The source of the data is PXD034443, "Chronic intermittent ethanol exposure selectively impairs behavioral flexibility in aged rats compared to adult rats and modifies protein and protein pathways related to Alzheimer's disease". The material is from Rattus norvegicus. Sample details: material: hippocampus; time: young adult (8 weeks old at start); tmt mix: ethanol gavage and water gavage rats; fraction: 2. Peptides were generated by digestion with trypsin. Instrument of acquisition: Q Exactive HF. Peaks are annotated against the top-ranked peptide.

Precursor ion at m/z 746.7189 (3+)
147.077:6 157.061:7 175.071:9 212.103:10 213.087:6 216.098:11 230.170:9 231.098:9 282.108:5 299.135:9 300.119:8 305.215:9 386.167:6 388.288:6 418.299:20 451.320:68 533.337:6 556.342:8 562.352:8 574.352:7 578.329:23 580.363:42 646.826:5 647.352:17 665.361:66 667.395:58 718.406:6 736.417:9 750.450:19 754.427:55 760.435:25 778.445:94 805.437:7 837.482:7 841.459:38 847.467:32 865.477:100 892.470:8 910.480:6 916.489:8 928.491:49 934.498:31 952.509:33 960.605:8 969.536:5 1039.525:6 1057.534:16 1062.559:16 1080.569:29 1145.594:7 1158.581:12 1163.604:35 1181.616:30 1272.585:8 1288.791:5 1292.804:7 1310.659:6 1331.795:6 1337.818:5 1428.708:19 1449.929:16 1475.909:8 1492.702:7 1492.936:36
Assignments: 451.320 is y1; 580.363 is y2; 667.395 is y3; 754.427 is y4; 841.459 is y5; 928.491 is y6; 1057.534 is y7; 1158.581 is y8; 418.299 is b1; 578.329 is b2; 665.361 is b3; 778.445 is b4; 865.477 is b5; 952.509 is b6; 1080.569 is b7; 1181.616 is b8; 1310.659 is b9; 562.352 is y2-18; 736.417 is y4-18; 910.480 is y6-18; 1039.525 is y7-18; 647.352 is b3-18; 760.435 is b4-18; 847.467 is b5-18; 934.498 is b6-18; 1062.559 is b7-18; 1163.604 is b8-18; 750.450 is a4; 837.482 is a5; 147.077 is SS-28 internal; 157.061 is SS-18 internal; 175.071 is SS internal; 213.087 is TE-18 internal; 216.098 is SQ internal; 231.098 is TE internal; 305.215 is tag ion
Match: [+304.2071]-LC[+57.0215]SLSSQTESSSSEK[+304.2071] 0.99
Molecular formula: C79[13C]14H158N20[15N]4O36S | Monoisotopic mass: 2237.1342 Da | Matched intensity: 80% | Bonds covered: 14 of 14 | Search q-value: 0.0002 | Protein's organism: Rattus norvegicus | Order not fixed by the main ion series: none